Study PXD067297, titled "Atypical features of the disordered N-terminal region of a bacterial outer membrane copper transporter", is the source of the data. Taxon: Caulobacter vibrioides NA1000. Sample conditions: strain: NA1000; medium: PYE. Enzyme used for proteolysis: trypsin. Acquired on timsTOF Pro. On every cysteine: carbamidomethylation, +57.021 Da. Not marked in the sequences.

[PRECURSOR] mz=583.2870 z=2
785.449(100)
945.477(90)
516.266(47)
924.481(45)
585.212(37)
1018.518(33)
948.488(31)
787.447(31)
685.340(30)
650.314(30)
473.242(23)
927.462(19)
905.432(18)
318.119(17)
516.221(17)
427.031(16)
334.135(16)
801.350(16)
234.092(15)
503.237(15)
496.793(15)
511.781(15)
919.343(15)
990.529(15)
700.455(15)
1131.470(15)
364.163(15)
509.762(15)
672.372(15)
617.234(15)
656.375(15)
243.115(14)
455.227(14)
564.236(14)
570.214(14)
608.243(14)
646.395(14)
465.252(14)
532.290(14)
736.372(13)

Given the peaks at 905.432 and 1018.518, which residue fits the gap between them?
A difference of 113.086 is observed; it matches leucine or isoleucine (L/I), residue mass 113.084.

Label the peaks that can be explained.
516.266: y5; 672.372: y6 +R; 785.449: y7 +L; 945.477: y8 +C; 473.242: y8^2; 650.314: b5; 905.432: b8 +PTG; 1018.518: b9 +L; 509.762: b9^2; 927.462: y8-H2O

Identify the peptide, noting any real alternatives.
GYCLRPTGLE
Confidence: very strong

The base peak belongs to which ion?
The m/z 785.449 peak is y7, meaning the last 7 residues (LRPTGLE), charge 1+.